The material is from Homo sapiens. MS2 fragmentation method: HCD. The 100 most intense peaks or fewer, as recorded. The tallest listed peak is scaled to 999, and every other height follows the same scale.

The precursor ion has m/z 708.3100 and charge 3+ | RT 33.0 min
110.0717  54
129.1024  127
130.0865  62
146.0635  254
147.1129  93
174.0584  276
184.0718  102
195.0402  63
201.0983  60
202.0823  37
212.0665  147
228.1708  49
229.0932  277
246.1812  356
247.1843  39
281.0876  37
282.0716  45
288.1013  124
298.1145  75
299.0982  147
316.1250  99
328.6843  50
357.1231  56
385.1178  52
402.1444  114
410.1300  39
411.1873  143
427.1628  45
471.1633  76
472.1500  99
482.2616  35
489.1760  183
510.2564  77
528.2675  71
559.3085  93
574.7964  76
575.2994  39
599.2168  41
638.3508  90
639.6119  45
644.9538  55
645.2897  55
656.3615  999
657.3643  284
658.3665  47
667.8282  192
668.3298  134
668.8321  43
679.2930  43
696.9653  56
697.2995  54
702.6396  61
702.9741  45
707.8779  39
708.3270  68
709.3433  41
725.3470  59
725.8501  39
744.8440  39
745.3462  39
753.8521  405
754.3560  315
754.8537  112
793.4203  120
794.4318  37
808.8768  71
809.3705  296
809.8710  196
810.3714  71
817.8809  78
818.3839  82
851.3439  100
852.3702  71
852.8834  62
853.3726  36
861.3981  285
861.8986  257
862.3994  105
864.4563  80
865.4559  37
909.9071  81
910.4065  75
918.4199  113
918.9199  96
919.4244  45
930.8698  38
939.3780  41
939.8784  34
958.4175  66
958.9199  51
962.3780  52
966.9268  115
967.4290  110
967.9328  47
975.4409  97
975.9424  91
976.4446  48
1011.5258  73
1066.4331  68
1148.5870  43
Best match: (ac)-MNNSQGDGEHFAHPPSEVK, 0.99
Explained intensity: 84%
Cleavages seen: 15 of 18
From protein: Cilia- and flagella-associated protein 36 (CFAP36, Q96G28)
Protein positions: 198-216
Organism: Homo sapiens
Residues the ladder does not order: G8-E9, P15-E17
Assigned peaks: y1 at 147.11, y2 at 246.18, y5 at 559.31, y6 at 656.36, y6^2 at 328.68, y7 at 793.42, y8 at 864.46, y9 at 1011.53, y10 at 1148.59, y10^2 at 574.80, y12^2 at 667.83, y13^2 at 725.35, y14^2 at 753.85, y15^2 at 817.88, y16^2 at 861.40, y17^2 at 918.42, y18^2 at 975.44, b1 at 174.06, b2 at 288.10, b3 at 402.14, b4 at 489.18, b17^2 at 939.38, y1-H2O at 129.10, y1-NH3 at 130.09, y2-H2O at 228.17, y6-H2O at 638.35, y14-H2O^2 at 744.84, y14-NH3^2 at 745.35, y15-H2O^2 at 808.88, y15-NH3^2 at 809.37, y16-NH3^2 at 852.88, y17-NH3^2 at 909.91, y18-NH3^2 at 966.93, b3-NH3 at 385.12, b4-H2O at 471.16, b4-NH3 at 472.15, b17-NH3^2 at 930.87, a1 at 146.06, precursor-NH3^3 at 702.64, internal NS-H2O at 184.07, internal NN-CO at 201.10, internal NS at 202.08, internal NN at 229.09, internal NNS-H2O at 298.11, internal NNS at 316.13, internal PPSE at 411.19, internal PPSEV at 510.26, imm(H) at 110.07, y2+i at 247.18, y10^2+i at 575.30, y6+i at 657.36, y6+2i at 658.37, y12^2+i at 668.33, y12^2+2i at 668.83, precursor-NH3^3+i at 702.97, y13^2+i at 725.85, y14^2+i at 754.36, y14^2+2i at 754.85, y15-NH3^2+i at 809.87, y15-NH3^2+2i at 810.37, y15^2+i at 818.38, y16^2+i at 861.90, y16^2+2i at 862.40, y8+i at 865.46, y17-NH3^2+i at 910.41, y17^2+i at 918.92, y17^2+2i at 919.42, b17^2+i at 939.88, y18-NH3^2+i at 967.43, y18-NH3^2+2i at 967.93, y18^2+i at 975.94, y18^2+2i at 976.44